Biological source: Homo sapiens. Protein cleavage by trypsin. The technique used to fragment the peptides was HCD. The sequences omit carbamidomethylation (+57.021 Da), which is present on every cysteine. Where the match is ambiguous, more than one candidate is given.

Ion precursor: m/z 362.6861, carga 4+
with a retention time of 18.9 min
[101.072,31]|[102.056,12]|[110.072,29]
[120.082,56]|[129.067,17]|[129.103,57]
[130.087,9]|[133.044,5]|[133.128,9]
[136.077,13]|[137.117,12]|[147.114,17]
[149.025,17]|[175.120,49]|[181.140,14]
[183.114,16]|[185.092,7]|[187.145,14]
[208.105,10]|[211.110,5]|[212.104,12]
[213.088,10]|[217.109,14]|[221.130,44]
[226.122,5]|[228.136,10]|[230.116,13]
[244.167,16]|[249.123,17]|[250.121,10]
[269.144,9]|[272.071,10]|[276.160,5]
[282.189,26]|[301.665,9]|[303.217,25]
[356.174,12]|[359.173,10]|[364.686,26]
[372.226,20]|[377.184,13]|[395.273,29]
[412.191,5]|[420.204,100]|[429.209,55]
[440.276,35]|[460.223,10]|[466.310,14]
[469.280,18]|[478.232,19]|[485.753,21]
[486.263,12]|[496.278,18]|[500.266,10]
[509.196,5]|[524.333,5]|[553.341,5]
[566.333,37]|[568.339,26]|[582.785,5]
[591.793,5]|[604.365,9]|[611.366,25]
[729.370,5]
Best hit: TFQTLECQHKR
Confidence in the match: 99%
Other possibilities: none found
Bonds covered: 9 of 10 | Protein: Telomere-associated protein RIF1 (RIF1, Q5UIP0) | Taxon: Homo sapiens | Residues whose order the peaks leave open: T1-F2
Peak annotations:
- y6-H2O^2+, 420.204
- immonium F, 120.082
- y6^2+, 429.209
- y1, 175.120
- a2, 221.130
- y3, 440.276
- immonium Q, 101.072
- immonium H, 110.072
- y5^2+, 364.686
- y4, 568.339
- y2, 303.217
- y7^2+, 485.753
- b4, 478.232
- b2, 249.123
- b3, 377.184
- internal QT, 230.116
- y5-NH3^2+, 356.174
- immonium E, 102.056
- internal QT-H2O, 212.104
- b4-H2O, 460.223
- b3-H2O, 359.173
- y9-NH3^2+, 591.793
- y4-NH3^2+, 276.160
- immonium C(cam), 133.044